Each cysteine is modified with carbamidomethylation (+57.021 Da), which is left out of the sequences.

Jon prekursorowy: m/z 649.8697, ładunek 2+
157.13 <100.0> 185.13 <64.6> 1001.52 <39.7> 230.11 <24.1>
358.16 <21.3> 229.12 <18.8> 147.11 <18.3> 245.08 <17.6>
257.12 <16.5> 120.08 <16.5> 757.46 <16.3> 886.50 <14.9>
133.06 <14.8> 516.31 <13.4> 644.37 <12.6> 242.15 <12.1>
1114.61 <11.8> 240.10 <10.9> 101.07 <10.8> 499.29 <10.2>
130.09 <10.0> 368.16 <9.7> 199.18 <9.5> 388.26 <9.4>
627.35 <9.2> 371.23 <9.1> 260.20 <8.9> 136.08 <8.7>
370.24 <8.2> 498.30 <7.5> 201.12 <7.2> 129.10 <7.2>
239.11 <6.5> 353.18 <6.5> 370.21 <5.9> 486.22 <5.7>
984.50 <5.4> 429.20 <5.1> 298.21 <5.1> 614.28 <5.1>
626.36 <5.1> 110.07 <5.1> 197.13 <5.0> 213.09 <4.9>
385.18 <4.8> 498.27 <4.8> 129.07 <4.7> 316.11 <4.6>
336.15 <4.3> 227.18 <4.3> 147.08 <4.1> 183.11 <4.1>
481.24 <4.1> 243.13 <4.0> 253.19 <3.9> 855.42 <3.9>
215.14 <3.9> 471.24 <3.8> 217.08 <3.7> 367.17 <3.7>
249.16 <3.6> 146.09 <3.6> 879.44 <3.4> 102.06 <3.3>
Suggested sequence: ALIDELQQQLK [99%]
Mods: none; Chemical formula: C57H99N15O19; Monoisotopic mass: 1297.7242 Da; Protein's organism: Synechococcus elongatus
Assigned peaks:
y1 +K	147.11
y2 +L	260.20
y3 +Q	388.26
y4 +Q	516.31
y5 +Q	644.37
y6 +L	757.46
y7 +E	886.50
y8 +D	1001.52
y9 +I	1114.61
b2 +AL	185.13
b3 +I	298.21
y1-H2O	129.10
y1-NH3	130.09
y3-H2O	370.24
y3-NH3	371.23
y4-H2O	498.30
y4-NH3	499.29
y5-NH3	627.35
y8-NH3	984.50
a2	157.13
internal LI-CO	199.18
internal ID-CO	201.12
internal EL-CO	215.14
internal DE-CO	217.08
internal LI	227.18
internal ID	229.12
internal LQ	242.15
internal EL	243.13
internal DE	245.08
internal QQ	257.12
internal IDE	358.16
internal LQQ	370.21
internal QQQ	385.18
internal LIDE	471.24
internal DELQ	486.22
internal LQQQ	498.27
imm(Q)	101.07
imm(E)	102.06

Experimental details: Sample species: Synechococcus elongatus PCC 7942 = FACHB-805. The sample: strain: PCC 7942; material: isolated thylakoid membranes; genotype: wild type; medium: BG11; treatment: growth light (40 µmol photons m-2 s-1); time: 14 days. enzyme=trypsin. Measured on Q Exactive.